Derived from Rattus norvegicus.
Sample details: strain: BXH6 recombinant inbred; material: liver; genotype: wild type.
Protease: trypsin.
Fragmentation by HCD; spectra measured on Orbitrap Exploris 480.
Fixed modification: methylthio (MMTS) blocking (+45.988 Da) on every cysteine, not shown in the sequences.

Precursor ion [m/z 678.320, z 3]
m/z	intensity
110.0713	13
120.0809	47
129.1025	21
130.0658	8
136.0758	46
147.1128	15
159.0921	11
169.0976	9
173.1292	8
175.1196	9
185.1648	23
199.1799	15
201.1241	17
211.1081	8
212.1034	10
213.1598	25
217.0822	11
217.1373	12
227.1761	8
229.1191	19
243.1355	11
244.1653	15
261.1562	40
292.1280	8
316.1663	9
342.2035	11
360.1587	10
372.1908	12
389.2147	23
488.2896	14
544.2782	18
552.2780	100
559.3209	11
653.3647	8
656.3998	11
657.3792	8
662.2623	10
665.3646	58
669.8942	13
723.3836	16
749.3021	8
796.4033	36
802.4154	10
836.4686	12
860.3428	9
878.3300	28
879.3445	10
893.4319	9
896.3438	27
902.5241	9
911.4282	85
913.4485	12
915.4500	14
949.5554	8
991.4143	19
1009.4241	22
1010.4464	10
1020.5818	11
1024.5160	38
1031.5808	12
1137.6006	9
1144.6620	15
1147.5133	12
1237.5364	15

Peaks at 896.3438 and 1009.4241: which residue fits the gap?
Gap of 113.0803 observed, consistent with residue mass 113.0841 for leucine or isoleucine (L/I).

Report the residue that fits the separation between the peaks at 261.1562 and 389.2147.
The distance between the peaks is 128.0585, which fits the residue mass of glutamine (Q), 128.0586.

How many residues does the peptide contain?
It contains 18 residues.

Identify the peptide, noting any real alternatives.
SGTTWM[+15.9949]SEILDMIYQGGK, probability 99%

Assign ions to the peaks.
y1+ (147.1128); y3+ (261.1562); y4+ (389.2147); y5+ (552.2780); y6+ (665.3646); y7+ (796.4033); y8+ (911.4282); y9+ (1024.5160); y10+ (1137.6006); b8+ (896.3438); b9+ (1009.4241); b11+ (1237.5364); y1-H2O+ (129.1025); y4-NH3+ (372.1908); b6-H2O+ (662.2623); b7-H2O+ (749.3021); b8-H2O+ (878.3300); b9-H2O+ (991.4143); int(IL-CO) (199.1799); int(LD-CO) (201.1241); int(SE) (217.0822); int(IL) (227.1761); int(LD) (229.1191); int(EI) (243.1355); int(YQ) (292.1280); int(ILD) (342.2035); int(LDM) (360.1587); Y immonium (136.0758); W immonium (159.0921)

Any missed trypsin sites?
No missed cleavages.